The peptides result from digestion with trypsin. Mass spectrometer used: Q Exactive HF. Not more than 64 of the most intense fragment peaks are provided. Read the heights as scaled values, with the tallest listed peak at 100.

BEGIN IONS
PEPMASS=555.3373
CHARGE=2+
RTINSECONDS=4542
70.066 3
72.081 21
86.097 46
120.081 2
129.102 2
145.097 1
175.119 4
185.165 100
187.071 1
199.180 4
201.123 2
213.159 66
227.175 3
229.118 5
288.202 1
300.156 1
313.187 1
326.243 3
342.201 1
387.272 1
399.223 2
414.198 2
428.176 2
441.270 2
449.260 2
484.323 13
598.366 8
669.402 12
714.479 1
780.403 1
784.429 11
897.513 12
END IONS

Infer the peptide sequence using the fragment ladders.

Precursor neutral mass is 1108.660 Da (m/z 555.3373, charge state 2+).

y ladder, read from the C-terminal end, beginning with water plus a proton (19.018):
y1 175.119: +156.101 = R
y2 288.202: +113.083 = L/I
y3 387.272: +99.070 = V
y4 484.323: +97.051 = P
y5 598.366: +114.043 = N
y6 669.402: +71.036 = A
y7 784.429: +115.027 = D
y8 897.513: +113.084 = L/I
Remaining mass between the last y ion and MH+: 212.15 = a gap that could be L/I + V

In the b series, reading runs from the N-terminus and begins at a proton (1.007):
b2 213.159: +212.152 = a gap that could be L/I + V
b3 326.243: +113.084 = L/I
b4 441.270: +115.027 = D

What the steps support is [212.152]LDANPVLR; they leave the rest open. Read L as L or I.

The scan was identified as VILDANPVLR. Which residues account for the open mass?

212.152 Da is VI, whose residues add up to 212.152.
Whole peptide: calculated 1108.660 Da, measured 1108.660.

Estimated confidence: 0.99
Assigned peaks: immonium P at 70.066; immonium V at 72.081; immonium L/I at 86.097; y1 at 175.119; a2 at 185.165; int. DA at 187.071; int. IL-CO at 199.180; int. LD-CO at 201.123; b2 at 213.159; int. IL at 227.175; int. LD at 229.118; y2 at 288.202; int. LDA at 300.156; b3 at 326.243; int. ILD at 342.201; y3 at 387.272; int. LDAN at 414.198; b4 at 441.270; y8++ at 449.260; y4 at 484.323; y5 at 598.366; y6 at 669.402; y7 at 784.429; y8 at 897.513